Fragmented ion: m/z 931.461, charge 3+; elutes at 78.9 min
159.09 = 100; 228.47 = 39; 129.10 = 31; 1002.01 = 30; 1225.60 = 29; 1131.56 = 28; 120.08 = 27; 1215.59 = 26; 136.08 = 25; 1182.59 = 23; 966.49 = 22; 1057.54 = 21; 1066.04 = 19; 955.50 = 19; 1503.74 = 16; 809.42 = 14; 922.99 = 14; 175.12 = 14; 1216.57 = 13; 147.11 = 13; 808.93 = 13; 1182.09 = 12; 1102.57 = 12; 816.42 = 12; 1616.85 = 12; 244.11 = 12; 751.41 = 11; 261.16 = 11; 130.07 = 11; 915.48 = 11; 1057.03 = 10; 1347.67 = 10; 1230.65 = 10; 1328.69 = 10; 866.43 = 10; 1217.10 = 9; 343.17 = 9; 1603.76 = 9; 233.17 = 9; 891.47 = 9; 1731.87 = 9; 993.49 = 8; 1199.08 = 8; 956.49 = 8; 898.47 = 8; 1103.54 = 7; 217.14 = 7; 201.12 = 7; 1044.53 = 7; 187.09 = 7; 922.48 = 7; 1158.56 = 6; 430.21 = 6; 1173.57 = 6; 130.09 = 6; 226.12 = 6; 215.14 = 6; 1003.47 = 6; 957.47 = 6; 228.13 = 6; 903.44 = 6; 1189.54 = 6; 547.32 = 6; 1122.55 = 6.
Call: VGWSTMQASLDLGTDKFGFGFGGTGKK, secure, 99%
Modified residues: none; Calculated monoisotopic mass: 2791.3640 Da; Matched intensity: 64%; Bonds covered: 17 of 26; Protein match: ATP-dependent RNA helicase DDX1 (DDX1, Q92499); Location: 147-173
Peak labels:
159.09	immonium W
129.10	a2
1002.01	y20++
1225.60	y24++
1131.56	y22++
120.08	immonium F
1182.59	y23++ M+1
966.49	y19++
1057.54	y21-NH3++
1066.04	y21++
955.50	y10
1503.74	y15
922.99	y18++
147.11	y1
808.93	y16++
1182.09	y23++
1102.57	y11
1616.85	y16
244.11	internal GW
751.41	y8
1057.03	y21-H2O++
1230.65	y12
866.43	y17++
1217.10	y24-NH3++
343.17	b3
1731.87	y17
993.49	y20-NH3++
898.47	y9
201.12	internal SL
430.21	b4
1173.57	y23-NH3++
130.09	y1-NH3
547.32	y6
1122.55	y22-H2O++

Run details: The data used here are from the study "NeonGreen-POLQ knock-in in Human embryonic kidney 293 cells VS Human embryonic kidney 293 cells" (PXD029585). This one is from Homo sapiens. Recorded for this sample: strain: HEK-293T; material: nuclear extract; extract: mNeonGreen-Trap immunoprecipitation. enzyme=trypsin. MS instrument: Orbitrap Exploris 480 | fragmentation: HCD.